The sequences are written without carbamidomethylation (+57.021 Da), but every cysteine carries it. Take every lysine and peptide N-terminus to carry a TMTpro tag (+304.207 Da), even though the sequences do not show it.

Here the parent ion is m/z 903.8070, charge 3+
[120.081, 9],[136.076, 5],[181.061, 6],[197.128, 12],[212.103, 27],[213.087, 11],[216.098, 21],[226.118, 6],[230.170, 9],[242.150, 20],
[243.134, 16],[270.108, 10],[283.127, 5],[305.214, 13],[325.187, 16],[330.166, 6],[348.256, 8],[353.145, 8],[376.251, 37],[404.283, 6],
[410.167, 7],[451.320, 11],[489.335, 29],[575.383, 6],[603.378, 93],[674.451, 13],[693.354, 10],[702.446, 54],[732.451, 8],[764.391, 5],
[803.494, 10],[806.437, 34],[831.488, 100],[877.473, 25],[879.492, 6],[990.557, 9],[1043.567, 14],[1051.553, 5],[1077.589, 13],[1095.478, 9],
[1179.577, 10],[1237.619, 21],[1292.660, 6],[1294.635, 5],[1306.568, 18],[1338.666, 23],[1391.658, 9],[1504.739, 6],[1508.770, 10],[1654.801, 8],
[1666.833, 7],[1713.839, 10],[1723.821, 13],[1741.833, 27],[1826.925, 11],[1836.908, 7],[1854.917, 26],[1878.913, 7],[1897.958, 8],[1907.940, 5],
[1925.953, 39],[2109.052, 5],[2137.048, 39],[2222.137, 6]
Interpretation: unassigned
Precursor neutral mass: 2708.399 Da

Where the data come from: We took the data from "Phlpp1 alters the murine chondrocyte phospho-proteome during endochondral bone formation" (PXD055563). Taxonomy: Mus musculus. Digested with trypsin. The peptides were measured on Orbitrap Fusion Lumos.